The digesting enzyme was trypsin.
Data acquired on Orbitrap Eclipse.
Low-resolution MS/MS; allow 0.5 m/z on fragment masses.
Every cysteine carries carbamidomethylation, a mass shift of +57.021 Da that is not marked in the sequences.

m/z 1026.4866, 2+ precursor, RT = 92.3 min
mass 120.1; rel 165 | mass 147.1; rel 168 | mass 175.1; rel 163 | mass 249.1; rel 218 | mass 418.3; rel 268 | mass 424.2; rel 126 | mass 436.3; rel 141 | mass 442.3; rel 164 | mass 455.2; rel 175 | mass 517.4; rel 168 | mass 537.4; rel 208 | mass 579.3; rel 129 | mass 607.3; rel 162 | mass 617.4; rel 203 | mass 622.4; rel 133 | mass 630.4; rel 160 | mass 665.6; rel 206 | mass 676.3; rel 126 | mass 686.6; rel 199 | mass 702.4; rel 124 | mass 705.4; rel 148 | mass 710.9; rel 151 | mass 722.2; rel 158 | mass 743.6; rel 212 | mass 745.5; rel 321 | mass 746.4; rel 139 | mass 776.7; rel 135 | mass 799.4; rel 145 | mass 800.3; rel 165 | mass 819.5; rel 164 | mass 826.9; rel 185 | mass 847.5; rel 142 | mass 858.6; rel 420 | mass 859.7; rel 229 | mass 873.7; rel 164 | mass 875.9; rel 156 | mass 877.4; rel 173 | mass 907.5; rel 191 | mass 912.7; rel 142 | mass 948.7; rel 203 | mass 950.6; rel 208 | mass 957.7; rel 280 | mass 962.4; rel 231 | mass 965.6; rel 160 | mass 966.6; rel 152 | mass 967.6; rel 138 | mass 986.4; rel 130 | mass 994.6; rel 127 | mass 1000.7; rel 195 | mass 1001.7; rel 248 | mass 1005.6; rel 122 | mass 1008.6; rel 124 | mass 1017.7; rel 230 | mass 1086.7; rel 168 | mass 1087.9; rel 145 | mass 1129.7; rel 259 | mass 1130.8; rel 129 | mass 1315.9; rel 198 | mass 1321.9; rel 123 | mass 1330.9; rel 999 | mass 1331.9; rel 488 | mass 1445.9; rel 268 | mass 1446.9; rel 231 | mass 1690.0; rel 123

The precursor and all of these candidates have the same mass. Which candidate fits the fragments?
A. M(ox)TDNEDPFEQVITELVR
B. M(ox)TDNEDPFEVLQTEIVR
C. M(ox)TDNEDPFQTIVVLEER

(B)

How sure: 99%
Peak labels:
175.1 → y1+
617.4 → y5+
745.5 → y6+
858.6 → y7+
957.7 → y8+
1086.7 → y9+
1330.9 → y11+
1445.9 → y12+
249.1 → b2+
607.3 → b5+
722.2 → b6+
819.5 → b7+
705.4 → b6-NH3+
579.3 → a5+
1017.7 → prec-H2O++
746.4 → y6+ 13C
859.7 → y7+ 13C
1331.9 → y11+ 13C
1446.9 → y12+ 13C